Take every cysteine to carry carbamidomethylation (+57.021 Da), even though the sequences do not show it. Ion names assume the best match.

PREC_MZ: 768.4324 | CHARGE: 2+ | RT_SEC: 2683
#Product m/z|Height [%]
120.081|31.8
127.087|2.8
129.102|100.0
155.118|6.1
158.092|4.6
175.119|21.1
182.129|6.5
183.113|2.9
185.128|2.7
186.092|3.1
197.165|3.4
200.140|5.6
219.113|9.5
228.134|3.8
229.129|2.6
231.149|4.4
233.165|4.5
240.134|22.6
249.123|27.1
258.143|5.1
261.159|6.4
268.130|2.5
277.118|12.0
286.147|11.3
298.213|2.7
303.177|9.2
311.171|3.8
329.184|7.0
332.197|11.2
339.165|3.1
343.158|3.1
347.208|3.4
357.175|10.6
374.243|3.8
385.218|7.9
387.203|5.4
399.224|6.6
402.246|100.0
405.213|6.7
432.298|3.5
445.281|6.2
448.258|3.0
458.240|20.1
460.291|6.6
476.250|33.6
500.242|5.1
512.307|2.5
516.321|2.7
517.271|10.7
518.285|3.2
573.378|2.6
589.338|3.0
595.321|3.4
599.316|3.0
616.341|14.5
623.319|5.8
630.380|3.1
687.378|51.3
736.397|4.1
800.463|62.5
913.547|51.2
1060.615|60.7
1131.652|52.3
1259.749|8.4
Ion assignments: 120.081: imm. F; 158.092: y1-17; 175.119: y1; 185.128: internal-LA; 200.140: internal-KA; 219.113: internal-AF; 228.134: internal-VGA; 229.129: y2-17; 233.165: internal-FL-28; 240.134: internal-EK-18; 249.123: a2; 258.143: internal-EK; 261.159: internal-FL; 277.118: b2; 286.147: y3-17; 298.213: internal-LLA; 303.177: y3; 311.171: internal-EKA-18; 329.184: internal-EKA; 332.197: internal-AFL; 347.208: internal-KAF; 374.243: internal-FLL; 385.218: y4-17; 387.203: b3-18; 399.224: internal-LAVD; 402.246: y4; 405.213: b3; 445.281: internal-AFLL; 448.258: a4; 458.240: b4-18; 460.291: internal-KAFL; 476.250: b4; 500.242: y5-17; 517.271: y5; 595.321: a5; 599.316: y6-17; 616.341: y6; 623.319: b5; 630.380: y12^2; 687.378: y7; 736.397: b6; 800.463: y8; 913.547: y9; 1060.615: y10; 1131.652: y11; 1259.749: y12
Ranked matches:
- FEKAFLLAVDVGAR (high, 99%)
Molecular formula: C72H114N18O19
Monoisotopic mass: 1534.8508 Da
Cleavages seen: 11 of 13

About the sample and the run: Sample details: run type: standard. Frag. method: HCD. These are synthetic peptides, not a digest.